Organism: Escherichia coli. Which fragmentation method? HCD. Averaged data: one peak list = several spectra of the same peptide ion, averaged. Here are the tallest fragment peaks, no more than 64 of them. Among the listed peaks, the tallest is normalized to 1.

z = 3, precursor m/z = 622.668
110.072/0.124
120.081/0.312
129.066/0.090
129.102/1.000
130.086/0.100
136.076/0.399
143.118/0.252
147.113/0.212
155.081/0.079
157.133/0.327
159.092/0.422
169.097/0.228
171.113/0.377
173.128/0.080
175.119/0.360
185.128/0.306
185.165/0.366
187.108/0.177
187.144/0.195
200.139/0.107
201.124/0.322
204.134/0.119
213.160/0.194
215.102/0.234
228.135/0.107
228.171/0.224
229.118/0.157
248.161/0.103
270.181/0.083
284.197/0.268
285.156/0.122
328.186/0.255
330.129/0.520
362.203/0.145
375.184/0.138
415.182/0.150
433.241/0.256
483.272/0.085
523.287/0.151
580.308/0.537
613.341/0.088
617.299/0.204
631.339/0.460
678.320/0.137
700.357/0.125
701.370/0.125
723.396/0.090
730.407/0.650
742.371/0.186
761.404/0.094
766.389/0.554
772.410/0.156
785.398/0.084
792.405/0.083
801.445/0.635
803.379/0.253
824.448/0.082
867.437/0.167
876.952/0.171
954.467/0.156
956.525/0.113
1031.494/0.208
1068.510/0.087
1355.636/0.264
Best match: LGIVKPW(+3.99)NSTWFANTK 99%
PTMs: oxidation to kynurenine on W7 | Molecular formula: C88H132N22O23 | Calculated monoisotopic mass: 1864.9836 Da | Share of listed intensity explained: 40% | Cleavages seen: 14 of 15 | Protein match: Small ribosomal subunit protein uS3 (rpsC, P0A7V3) | Location: 12-27 | Species: Escherichia coli | Order taken from the database: P6-W7
Ion assignments: F immonium at 120.081, y1-18 at 129.102, y1-17 at 130.086, a2 at 143.118, y1 at 147.113, W immonium at 159.092, b2 at 171.113, y2 at 248.161, int. GIV at 270.181, b3 at 284.197, y3 at 362.203, y6-17^2+ at 375.184, y4 at 433.241, y5 at 580.308, y11^2+ at 678.320, y12^2+ at 742.371, y6 at 766.389, y7 at 867.437, y15^2+ at 876.952, y8 at 954.467, y9 at 1068.510, y11 at 1355.636